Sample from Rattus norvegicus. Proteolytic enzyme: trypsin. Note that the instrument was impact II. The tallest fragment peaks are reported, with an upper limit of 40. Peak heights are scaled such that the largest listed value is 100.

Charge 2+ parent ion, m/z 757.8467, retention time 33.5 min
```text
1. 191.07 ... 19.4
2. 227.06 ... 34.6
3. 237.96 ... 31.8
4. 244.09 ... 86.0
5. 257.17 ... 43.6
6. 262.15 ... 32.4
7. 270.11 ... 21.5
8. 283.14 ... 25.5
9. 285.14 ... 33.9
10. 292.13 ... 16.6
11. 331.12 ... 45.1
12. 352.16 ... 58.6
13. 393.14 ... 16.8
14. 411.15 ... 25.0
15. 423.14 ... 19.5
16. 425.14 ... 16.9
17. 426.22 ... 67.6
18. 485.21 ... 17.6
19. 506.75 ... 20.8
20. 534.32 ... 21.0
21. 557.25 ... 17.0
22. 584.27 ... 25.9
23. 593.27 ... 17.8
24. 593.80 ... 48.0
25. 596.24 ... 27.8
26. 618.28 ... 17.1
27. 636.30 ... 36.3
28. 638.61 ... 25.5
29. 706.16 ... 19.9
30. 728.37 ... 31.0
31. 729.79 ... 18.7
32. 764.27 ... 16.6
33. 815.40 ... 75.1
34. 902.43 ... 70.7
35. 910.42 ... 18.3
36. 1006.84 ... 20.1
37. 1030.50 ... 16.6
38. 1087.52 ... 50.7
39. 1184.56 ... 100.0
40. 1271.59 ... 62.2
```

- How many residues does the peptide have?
  14 residues.

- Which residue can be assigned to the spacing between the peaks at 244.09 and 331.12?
  That is a gap of 87.03, so it matches serine (S) (residue mass 87.03).

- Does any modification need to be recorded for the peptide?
  No, none.

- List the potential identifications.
  QDSPGQSSGFVYSR
Probability correct: 0.99

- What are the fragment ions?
  1184.56 = y(11), 244.09 = b(2), 815.40 = y(7), 902.43 = y(8), 1271.59 = y(12), 1087.52 = y(10), 331.12 = b(3), 636.30 = y(12)^2, 227.06 = b(2)-NH3, 262.15 = y(2), 728.37 = y(6), 584.27 = y(11)-NH3^2, 283.14 = internal PGQ, 411.15 = b(4)-NH3, 506.75 = y(9)-H2O^2, 292.13 = internal SGF, 1030.50 = y(9)

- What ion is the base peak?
  m/z 1184.56 is due to y(11), that is, the last 11 residues (PGQSSGFVYSR), charge 1+.